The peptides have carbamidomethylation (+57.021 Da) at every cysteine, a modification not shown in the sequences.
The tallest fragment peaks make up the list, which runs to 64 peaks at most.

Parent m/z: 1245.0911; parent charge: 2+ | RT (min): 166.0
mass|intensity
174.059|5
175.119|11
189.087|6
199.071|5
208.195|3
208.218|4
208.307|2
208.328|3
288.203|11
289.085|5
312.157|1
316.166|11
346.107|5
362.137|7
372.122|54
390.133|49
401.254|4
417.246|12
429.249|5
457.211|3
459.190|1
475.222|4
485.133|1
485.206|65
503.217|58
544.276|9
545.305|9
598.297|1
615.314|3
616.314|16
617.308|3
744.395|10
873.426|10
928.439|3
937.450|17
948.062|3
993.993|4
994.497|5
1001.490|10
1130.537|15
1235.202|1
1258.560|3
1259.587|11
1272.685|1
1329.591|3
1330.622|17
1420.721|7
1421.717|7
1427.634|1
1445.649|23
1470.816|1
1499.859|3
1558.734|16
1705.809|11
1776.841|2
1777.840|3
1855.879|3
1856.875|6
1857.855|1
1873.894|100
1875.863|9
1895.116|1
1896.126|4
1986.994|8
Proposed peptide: (ac)-MDTLLPAFIDAEEQEQAQEIR, 99%
PTMs: acetylation on the N-terminus
Intensity explained: 82%
Cleavages seen: 17 of 20
Protein match: Eukaryotic translation initiation factor 3 subunit M (v1g192238, A7SPX9)
Organism: Nematostella vectensis
Residues whose order the peaks leave open: E13-E15, Q16-A17
Ion assignments: 174.059 [b1+], 175.119 [y1+], 288.203 [y2+], 289.085 [b2+], 316.166 [int. PAF], 362.137 [a3+], 372.122 [b3-H2O+], 390.133 [b3+], 417.246 [y3+], 429.249 [int. LPAF], 475.222 [a4+], 485.206 [b4-H2O+], 503.217 [b4+], 544.276 [int. PAFID], 545.305 [y4+], 615.314 [int. PAFIDA], 744.395 [y6+], 928.439 [y16-H2O++], 937.450 [y16++], 993.993 [y17++], 994.497 [y17++ isotope], 1130.537 [y9+], 1259.587 [y10+], 1330.622 [y11+], 1427.634 [y12-H2O+], 1445.649 [y12+], 1558.734 [y13+], 1705.809 [y14+], 1776.841 [y15+], 1777.840 [y15+ isotope], 1855.879 [y16-H2O+], 1856.875 [y16-NH3+], 1873.894 [y16+], 1986.994 [y17+]

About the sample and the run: The sample was obtained from Nematostella vectensis. The proteins underwent trypsin digestion. The fragmentation method was HCD, and the measurements were made on Q Exactive.